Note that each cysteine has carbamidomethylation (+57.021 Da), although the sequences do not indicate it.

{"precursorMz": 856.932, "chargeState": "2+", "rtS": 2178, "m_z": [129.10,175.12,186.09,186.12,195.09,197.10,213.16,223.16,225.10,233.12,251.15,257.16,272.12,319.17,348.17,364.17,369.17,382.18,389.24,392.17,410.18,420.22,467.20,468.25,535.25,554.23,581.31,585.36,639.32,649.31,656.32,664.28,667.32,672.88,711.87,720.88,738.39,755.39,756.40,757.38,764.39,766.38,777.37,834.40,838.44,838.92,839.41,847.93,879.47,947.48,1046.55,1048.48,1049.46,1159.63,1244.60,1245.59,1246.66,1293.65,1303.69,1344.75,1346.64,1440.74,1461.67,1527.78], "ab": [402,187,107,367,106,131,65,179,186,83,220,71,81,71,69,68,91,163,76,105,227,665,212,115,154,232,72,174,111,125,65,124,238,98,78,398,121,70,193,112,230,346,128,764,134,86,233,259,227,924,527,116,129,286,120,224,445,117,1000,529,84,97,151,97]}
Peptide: GQSHGSLVLGLEDTGSR
Match probability: 0.99
PTMs: none; Elemental formula: C70H117N23O27; Calculated mass: 1711.8489 Da; Share of listed intensity explained: 68%; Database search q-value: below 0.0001; From protein: Zinc protease (FRAAL5752, Q0RDT2); Position in protein: 391-407; Observed mass: 1711.849 Da; Stretches of unproven order: G1-Q2, G15-S16
Fragment annotation:
175.12: y1
186.09: b2
195.09: HG internal
197.10: SH-CO internal
213.16: LV internal
225.10: SH internal
319.17: y3
382.18: a4
392.17: b4-H2O
410.18: b4
420.22: y4
467.20: b5
535.25: y5
554.23: b6
639.32: a7
649.31: b7-H2O
664.28: y6
667.32: b7
711.87: y14-H2O++
720.88: y14++
738.39: a8
755.39: y15-H2O++
764.39: y15++
766.38: b8
777.37: y7
834.40: y8
847.93: precursor-H2O++
879.47: b9
947.48: y9
1046.55: y10
1159.63: y11
1246.66: y12
1293.65: b13
1303.69: y13
1440.74: y14
1527.78: y15

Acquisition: The sample under study is from Frankia alni ACN14a. The sample: strain: ACN14a. The sample was digested using trypsin. The instrument used was Q Exactive.